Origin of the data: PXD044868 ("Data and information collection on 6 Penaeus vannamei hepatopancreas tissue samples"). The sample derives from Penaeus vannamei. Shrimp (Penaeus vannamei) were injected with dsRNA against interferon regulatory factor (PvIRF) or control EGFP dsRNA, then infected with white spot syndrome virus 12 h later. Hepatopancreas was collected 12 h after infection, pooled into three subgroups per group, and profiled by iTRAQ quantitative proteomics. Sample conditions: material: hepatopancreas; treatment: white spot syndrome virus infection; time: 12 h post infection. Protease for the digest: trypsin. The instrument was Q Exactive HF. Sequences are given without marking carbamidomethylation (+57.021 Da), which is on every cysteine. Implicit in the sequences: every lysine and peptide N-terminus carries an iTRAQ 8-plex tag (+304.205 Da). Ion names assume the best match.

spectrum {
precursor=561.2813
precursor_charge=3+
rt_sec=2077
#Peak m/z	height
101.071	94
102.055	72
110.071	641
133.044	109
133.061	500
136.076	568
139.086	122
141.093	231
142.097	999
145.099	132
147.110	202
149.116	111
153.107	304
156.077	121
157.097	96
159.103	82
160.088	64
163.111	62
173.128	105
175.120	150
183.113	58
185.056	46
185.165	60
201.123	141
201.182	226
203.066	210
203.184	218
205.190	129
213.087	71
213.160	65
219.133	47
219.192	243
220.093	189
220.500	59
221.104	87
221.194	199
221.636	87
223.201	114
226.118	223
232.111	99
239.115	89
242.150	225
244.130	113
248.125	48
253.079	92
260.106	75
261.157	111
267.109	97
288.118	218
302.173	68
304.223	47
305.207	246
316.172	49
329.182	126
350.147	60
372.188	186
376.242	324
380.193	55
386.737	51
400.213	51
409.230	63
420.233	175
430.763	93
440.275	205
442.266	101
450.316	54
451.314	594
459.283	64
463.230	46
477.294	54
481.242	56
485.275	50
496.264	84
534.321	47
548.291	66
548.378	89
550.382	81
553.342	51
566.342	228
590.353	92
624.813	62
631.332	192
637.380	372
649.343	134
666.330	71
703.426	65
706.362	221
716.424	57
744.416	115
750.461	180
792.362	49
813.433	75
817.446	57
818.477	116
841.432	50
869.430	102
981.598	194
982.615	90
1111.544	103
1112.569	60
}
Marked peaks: 110.071 imm H, 136.076 imm Y, 133.061 y1, 376.242 b1, 706.362 b5, 203.066 y2-17, 631.332 b4-18, 220.093 y2, 649.343 b4, 1111.544 b8, 869.430 b6, 102.055 imm E, 666.330 b10-18(2+), 302.173 int(TLS), 459.283 b2-18, 624.813 b9(2+), 481.242 int(LEHT), 380.193 int(LEH), 477.294 b2, 841.432 a6, 534.321 b3
Proposed peptide: ATGDGYLEHTLSN - secure, 99%
Modified residues: only the fixed ones
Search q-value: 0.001
Termini: one end was not made by the enzyme